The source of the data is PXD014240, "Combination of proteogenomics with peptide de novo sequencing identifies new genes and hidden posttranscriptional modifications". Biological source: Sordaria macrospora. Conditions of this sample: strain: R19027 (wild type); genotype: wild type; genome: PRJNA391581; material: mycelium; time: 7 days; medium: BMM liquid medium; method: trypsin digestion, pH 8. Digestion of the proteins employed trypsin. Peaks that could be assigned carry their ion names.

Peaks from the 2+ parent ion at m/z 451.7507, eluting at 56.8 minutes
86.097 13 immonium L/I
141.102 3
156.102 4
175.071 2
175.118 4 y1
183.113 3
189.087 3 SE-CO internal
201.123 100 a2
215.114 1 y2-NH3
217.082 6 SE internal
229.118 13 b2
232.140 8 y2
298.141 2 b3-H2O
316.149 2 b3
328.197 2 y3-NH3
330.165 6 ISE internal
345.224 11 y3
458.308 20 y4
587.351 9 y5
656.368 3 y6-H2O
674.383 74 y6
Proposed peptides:
  DISELLGR | firm
Mods: none | Monoisotopic mass: 901.4869 Da | Precursor mass error: -0.1 ppm | Matched intensity: 96% | Bond coverage: 6 of 7 | Protein match: arginine--tRNA ligase (SMACR_08028, A0A8S8ZRE2) | Protein positions: 471-478 | Species: Sordaria macrospora